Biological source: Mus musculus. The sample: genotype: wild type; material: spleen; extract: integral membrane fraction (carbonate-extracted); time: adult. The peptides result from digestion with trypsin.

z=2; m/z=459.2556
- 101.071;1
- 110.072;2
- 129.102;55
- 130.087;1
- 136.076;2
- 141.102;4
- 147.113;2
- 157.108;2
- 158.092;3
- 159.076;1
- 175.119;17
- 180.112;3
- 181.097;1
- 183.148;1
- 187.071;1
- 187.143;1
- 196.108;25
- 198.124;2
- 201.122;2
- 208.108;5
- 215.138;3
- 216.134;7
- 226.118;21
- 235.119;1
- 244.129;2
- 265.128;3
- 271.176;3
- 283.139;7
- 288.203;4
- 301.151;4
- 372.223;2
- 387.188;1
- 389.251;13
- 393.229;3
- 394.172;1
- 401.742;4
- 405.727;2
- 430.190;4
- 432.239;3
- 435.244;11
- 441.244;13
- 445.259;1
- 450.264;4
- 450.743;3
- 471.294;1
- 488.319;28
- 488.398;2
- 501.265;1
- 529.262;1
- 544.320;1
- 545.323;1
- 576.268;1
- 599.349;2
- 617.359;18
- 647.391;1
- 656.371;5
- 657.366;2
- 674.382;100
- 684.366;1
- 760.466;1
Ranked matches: {"KDKINGDK": "70%", "DKAVESLR": "5%"}
Precursor neutral mass: 916.497 Da
Labelled peaks (best match):
129.10  y1-H2O
130.09  y1-NH3
147.11  y1
216.13  a2
226.12  b2-H2O
244.13  b2
301.15  y3-H2O
372.22  b3
450.74  p-NH3++
529.26  y5-NH3
599.35  b5
656.37  b6
674.38  y6